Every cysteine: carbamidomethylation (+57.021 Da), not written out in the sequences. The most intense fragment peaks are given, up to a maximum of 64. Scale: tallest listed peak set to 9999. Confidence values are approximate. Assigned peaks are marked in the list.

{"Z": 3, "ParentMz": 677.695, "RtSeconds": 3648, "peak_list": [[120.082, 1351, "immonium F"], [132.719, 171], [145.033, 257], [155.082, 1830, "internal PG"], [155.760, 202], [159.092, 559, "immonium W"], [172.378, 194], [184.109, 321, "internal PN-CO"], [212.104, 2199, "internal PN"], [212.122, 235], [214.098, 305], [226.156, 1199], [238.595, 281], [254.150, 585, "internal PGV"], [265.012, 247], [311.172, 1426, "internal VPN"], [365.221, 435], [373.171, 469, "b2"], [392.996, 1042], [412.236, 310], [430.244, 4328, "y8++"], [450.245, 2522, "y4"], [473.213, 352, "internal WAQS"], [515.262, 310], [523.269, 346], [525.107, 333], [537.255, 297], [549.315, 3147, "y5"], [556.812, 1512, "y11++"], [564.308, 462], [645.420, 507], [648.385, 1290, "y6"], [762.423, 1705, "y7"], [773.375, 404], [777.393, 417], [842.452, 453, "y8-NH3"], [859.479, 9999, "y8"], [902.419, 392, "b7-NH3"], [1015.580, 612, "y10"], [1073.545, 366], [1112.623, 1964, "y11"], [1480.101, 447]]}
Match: WWAQSFLPGVPNVVAGFR [90%]
Modifications: none
Cleavages seen: 8 of 17
Measured neutral mass: 2030.063 Da
Order not shown by the fragments: A3-L7, G9-V10, A15-R18

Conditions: organism=Homo sapiens. The protease used was trypsin. Method used for fragmentation: HCD.